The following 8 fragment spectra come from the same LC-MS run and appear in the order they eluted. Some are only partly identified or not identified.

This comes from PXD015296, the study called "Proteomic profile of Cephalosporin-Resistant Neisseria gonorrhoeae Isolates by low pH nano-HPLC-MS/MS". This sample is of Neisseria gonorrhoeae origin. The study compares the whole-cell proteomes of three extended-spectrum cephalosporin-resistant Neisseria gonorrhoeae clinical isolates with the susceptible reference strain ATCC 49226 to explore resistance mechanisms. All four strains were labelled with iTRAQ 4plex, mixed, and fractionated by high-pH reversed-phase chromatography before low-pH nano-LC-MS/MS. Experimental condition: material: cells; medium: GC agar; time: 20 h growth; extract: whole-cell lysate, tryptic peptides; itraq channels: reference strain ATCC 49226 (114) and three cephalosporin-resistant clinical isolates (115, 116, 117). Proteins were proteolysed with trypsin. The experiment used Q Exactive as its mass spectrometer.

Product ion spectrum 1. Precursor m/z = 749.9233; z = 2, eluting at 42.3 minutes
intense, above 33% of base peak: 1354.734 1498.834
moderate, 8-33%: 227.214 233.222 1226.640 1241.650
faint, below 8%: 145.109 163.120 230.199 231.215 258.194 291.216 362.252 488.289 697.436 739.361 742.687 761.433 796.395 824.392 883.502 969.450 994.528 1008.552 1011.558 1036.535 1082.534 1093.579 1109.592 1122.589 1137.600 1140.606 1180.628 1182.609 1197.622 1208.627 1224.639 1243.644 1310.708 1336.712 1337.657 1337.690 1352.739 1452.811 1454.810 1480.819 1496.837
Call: (itraq4)-ITEQGEVITAK(itraq4) plus a sodium ion in place of a proton (+21.982 Da), site not determined - probable
Species: Neisseria gonorrhoeae
Annotated peaks: 291.22 (y1+) | 362.25 (y2+) | 883.50 (y7+) | 1011.56 (y8+) | 1140.61 (y9+) | 1241.65 (y10+) | 258.19 (b1+) | 488.29 (b3+) | 824.39 (b6+) | 1036.54 (b8+) | 1137.60 (b9+) | 1208.63 (b10+) | 994.53 (y8-NH3+) | 1122.59 (y9-H2O+) | 230.20 (a1+) | 796.40 (a6+) | 1008.55 (a8+) | 1109.59 (a9+) | 1180.63 (a10+) | 1498.83 (prec+) | 145.11 (intact tag)

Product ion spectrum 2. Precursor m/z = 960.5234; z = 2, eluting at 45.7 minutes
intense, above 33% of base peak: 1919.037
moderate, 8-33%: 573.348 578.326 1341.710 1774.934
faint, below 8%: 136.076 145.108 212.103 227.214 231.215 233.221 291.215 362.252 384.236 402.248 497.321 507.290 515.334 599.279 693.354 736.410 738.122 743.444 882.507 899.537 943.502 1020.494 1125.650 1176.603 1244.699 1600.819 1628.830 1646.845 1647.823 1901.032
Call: (itraq4)-VASLIDRPETN(deam)ASEK(itraq4) via the M+1 peak - probable
Species: Neisseria gonorrhoeae
Annotated peaks: 291.22 (y1+) | 507.29 (y3+) | 578.33 (y4+) | 693.35 (y5+) | 1020.49 (y8+) | 1176.60 (y9+) | 402.25 (b3+) | 515.33 (b4+) | 743.44 (b6+) | 899.54 (b7+) | 1125.65 (b9+) | 1341.71 (b11+) | 1628.83 (b14+) | 384.24 (b3-H2O+) | 497.32 (b4-H2O+) | 882.51 (b7-NH3+) | 1919.04 (prec+) | 145.11 (intact tag)

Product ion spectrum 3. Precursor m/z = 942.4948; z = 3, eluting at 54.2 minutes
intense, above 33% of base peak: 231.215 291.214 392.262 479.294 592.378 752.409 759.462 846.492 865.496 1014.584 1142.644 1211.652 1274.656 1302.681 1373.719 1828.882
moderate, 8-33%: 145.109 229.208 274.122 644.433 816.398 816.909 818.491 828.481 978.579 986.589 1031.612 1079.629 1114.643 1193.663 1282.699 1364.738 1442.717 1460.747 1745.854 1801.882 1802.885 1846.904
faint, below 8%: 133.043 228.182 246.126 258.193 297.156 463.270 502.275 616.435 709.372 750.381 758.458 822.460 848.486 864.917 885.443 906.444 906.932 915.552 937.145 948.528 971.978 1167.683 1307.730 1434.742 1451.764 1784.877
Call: (itraq4)-INK(itraq4)DSPAQC(cam)ASGNNTILC(cam)ISTK(itraq4) via the M+1 peak - secure
Species: Neisseria gonorrhoeae
Annotated peaks: 291.21 (y1+) | 392.26 (y2+) | 479.29 (y3+) | 592.38 (y4+) | 752.41 (y5+) | 865.50 (y6+) | 978.58 (y7+) | 1079.63 (y8+) | 1193.66 (y9+) | 1307.73 (y10+) | 1364.74 (y11+) | 1451.76 (y12+) | 258.19 (b1+) | 644.43 (b3+) | 759.46 (b4+) | 846.49 (b5+) | 1014.58 (b7+) | 1142.64 (b8+) | 1302.68 (b9+) | 1373.72 (b10+) | 1460.75 (b11+) | 816.40 (b13++) | 1745.85 (b14+) | 1846.90 (b15+) | 1434.74 (y12-NH3+) | 828.48 (b5-H2O+) | 463.27 (b6-H2O++) | 1442.72 (b11-H2O+) | 750.38 (b12-H2O++) | 864.92 (b14-NH3++) | 1828.88 (b15-H2O+) | 971.98 (b16-NH3++) | 616.44 (a3+) | 986.59 (a7+) | 1114.64 (a8+) | 246.13 (int. LC(cam)-CO) | 274.12 (int. LC(cam)) | 297.16 (int. PAQ) | 502.28 (int. NK(itraq4)D) | 133.04 (C(cam) immonium) | 145.11 (intact tag)

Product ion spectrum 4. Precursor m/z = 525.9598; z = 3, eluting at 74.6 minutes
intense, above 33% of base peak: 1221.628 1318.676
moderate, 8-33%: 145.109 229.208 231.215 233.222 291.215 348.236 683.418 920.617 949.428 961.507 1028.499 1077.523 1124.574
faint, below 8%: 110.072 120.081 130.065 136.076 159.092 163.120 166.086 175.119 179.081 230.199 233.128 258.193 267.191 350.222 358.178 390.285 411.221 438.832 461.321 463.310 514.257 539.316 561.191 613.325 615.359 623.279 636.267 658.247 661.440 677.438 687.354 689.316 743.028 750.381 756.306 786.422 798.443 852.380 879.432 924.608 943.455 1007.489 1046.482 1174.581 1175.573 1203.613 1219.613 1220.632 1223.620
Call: (itraq4)-IPPYYDSLIGK(itraq4), carrying a sodium ion in place of a proton (+21.982 Da) at an undetermined site - probable
Annotated peaks: 291.22 (y1+) | 348.24 (y2+) | 461.32 (y3+) | 661.44 (y5+) | 798.44 (y6+) | 961.51 (y7+) | 1124.57 (y8+) | 1221.63 (y9+) | 1318.68 (y10+) | 258.19 (b1+) | 615.36 (b4+) | 1203.61 (y9-H2O+) | 230.20 (a1+) | 358.18 (int. PPY) | 658.25 (int. PPYYD(na)) | 136.08 (Y immonium) | 145.11 (intact tag)

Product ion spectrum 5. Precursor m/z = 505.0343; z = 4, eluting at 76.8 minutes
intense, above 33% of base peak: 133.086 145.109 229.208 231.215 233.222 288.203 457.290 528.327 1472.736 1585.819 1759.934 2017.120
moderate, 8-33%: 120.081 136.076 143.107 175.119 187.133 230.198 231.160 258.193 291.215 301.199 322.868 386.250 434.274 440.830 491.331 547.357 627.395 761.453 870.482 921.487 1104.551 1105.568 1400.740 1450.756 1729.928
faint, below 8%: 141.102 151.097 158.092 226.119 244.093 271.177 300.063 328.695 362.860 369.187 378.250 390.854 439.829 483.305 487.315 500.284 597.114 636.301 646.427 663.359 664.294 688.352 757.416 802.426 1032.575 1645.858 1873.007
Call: (itraq4)-LPAGLSSEVLLDRPDIR, carrying a sodium ion in place of a proton (+21.982 Da) at an undetermined site - uncertain
Annotated peaks: 175.12 (y1+) | 288.20 (y2+) | 500.28 (y4+) | 328.70 (y5++) | 1759.93 (y16+) | 258.19 (b1+) | 483.31 (b4+) | 1729.93 (b15+) | 158.09 (y1-NH3+) | 271.18 (y2-NH3+) | 1645.86 (y15-NH3+) | 230.20 (a1+) | 2017.12 (prec+) | 226.12 (int. PAG) | 369.19 (int. DRP) | 145.11 (intact tag)

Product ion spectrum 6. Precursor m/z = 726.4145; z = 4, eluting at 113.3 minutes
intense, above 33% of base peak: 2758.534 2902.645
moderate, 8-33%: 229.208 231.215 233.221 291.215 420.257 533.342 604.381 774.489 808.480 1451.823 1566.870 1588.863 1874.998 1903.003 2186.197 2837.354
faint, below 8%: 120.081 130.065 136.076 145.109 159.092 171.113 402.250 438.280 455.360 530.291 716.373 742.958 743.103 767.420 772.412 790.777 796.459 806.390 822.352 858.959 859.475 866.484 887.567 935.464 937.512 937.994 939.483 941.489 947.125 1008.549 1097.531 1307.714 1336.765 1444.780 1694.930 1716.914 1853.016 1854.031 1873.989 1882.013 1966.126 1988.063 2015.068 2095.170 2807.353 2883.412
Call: (itraq4)-YLK(itraq4)DELEK(itraq4)DQWLLGLALEK(itraq4) with a sodium ion in place of a proton (+21.982 Da); the site is not settled - probable
Annotated peaks: 291.22 (y1+) | 420.26 (y2+) | 533.34 (y3+) | 604.38 (y4+) | 774.49 (y6+) | 887.57 (y7+) | 1853.02 (y13+) | 1966.13 (y14+) | 2095.17 (y15+) | 808.48 (b4+) | 937.51 (b5+) | 1451.82 (b8+) | 1588.86 (b9+) | 530.29 (b9+++) | 1716.91 (b10+) | 858.96 (b10++) | 1903.00 (b11+) | 1008.55 (b12++) | 2186.20 (b14+) | 790.78 (b16+++) | 402.25 (y2-H2O+) | 1875.00 (a11+) | 2902.65 (prec+) | 136.08 (Y immonium) | 159.09 (W immonium) | 145.11 (intact tag) | 1854.03 (y13+ isotope)

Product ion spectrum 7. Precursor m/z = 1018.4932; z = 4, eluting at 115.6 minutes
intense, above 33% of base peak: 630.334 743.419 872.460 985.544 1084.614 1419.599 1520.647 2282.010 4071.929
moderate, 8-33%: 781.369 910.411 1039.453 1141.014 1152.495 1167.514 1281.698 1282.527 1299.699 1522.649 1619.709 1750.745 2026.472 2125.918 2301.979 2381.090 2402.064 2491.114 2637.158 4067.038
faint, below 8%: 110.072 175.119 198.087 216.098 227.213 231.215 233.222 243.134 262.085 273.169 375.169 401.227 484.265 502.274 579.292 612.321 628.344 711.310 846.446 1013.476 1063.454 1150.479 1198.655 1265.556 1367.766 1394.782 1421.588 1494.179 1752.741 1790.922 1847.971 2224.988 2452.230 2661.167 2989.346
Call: no reliable match

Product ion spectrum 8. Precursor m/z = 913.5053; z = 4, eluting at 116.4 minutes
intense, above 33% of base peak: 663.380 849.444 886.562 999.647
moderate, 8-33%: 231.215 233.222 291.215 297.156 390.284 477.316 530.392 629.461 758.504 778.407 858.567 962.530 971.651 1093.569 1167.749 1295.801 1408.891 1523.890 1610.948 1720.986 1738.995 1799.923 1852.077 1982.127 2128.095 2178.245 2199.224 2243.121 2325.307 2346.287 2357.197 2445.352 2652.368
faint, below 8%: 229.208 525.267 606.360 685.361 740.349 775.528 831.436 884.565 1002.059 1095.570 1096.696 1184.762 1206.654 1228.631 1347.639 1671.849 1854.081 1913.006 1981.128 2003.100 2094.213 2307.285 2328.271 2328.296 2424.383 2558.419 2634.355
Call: (itraq4)-LK(itraq4)VEQIPAQLDSQIELTEVLMIADGESVK(itraq4) with a sodium ion in place of a proton (+21.982 Da) (unlocalised) - probable
Species: Neisseria gonorrhoeae
Annotated peaks: 291.22 (y1+) | 390.28 (y2+) | 477.32 (y3+) | 606.36 (y4+) | 663.38 (y5+) | 778.41 (y6+) | 849.44 (y7+) | 962.53 (y8+) | 1093.57 (y9+) | 1206.65 (y10+) | 1799.92 (y15+) | 1913.01 (y16+) | 2128.10 (y18+) | 2243.12 (y19+) | 2652.37 (y23+) | 530.39 (b2+) | 629.46 (b3+) | 758.50 (b4+) | 886.56 (b5+) | 999.65 (b6+) | 1096.70 (b7+) | 1295.80 (b9+) | 1408.89 (b10+) | 1610.95 (b12+) | 1739.00 (b13+) | 1852.08 (b14+) | 1981.13 (b15+) | 2094.21 (b16+) | 2346.29 (b18+) | 2445.35 (b19+) | 2558.42 (b20+) | 831.44 (y7-H2O+) | 2634.36 (y23-H2O+) | 1720.99 (b13-H2O+) | 2178.25 (b17-NH3+) | 2328.27 (b18-H2O+) | 858.57 (a5+) | 971.65 (a6+) | 297.16 (int. PAQ) | 525.27 (int. PAQLD)